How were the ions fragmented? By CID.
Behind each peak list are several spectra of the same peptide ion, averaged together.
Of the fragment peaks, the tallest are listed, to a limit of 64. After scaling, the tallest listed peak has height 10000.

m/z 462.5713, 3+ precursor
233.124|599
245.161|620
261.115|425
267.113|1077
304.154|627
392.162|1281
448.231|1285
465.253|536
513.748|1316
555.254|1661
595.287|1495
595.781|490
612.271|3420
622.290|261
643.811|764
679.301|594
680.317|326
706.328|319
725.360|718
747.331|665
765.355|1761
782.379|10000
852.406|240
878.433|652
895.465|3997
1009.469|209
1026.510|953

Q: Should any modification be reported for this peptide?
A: Negative.

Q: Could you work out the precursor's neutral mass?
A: Take the m/z, subtract 1.00728, multiply what remains by 3, and you get 1384.692 Da.

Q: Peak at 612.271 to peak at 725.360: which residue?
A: Gap 113.089: leucine or isoleucine (L/I), residue mass 113.084.

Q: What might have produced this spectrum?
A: VPYMIGLGNHER
Confidence: 99%

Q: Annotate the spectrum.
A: y2 (304.154) | y4 (555.254) | y5 (612.271) | y6 (725.360) | y7 (782.379) | y8 (895.465) | y8^2+ (448.231) | y9 (1026.510) | y9^2+ (513.748) | y10^2+ (595.287) | y11^2+ (643.811) | y7-NH3 (765.355) | y8-NH3 (878.433) | y9-NH3 (1009.469) | int. PY-CO (233.124) | int. PY (261.115) | int. PYM (392.162) | y10^2+ M+1 (595.781)